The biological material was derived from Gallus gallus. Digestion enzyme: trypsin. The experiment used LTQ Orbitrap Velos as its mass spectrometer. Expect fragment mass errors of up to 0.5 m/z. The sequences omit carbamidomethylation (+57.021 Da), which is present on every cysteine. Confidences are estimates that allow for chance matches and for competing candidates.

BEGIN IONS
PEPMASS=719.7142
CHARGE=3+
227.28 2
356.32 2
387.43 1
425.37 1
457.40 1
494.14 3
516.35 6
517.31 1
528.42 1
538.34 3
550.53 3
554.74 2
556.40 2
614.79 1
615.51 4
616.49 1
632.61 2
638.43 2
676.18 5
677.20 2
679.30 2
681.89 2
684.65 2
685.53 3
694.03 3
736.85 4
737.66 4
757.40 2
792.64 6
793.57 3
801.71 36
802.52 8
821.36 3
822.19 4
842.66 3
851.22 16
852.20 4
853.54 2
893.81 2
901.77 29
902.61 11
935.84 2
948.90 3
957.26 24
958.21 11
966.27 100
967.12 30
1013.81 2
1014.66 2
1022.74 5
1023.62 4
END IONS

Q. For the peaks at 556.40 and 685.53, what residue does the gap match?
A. A difference of 129.13 is observed; it matches glutamate (E), residue mass 129.04.

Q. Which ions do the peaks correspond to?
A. 516.35 (y4+), 615.51 (y5+ +V), 550.53 (y9++), 801.71 (y13++), 851.22 (y14++ +V), 901.77 (y15++ +T), 966.27 (y16++ +E), 1022.74 (y17++ +L), 227.28 (b2+ +LL), 556.40 (b5+ +ETV), 685.53 (b6+ +E), 957.26 (y16-H2O++), 538.34 (b5-H2O+), 517.31 (y4+ isotope), 616.49 (y5+ isotope)

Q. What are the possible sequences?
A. LLETVEDEELKENVEVIR (confidence 99%)

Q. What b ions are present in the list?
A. b2, b5 and b6.

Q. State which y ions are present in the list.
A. y4, y5, y9, y13, y14, y15, y16 and y17.

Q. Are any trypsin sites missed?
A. 1 found, after K11.

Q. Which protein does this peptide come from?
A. Chromosome-associated kinesin KIF4 (KIF4, Q90640), residues 453 to 470 (shared; other genes: 1).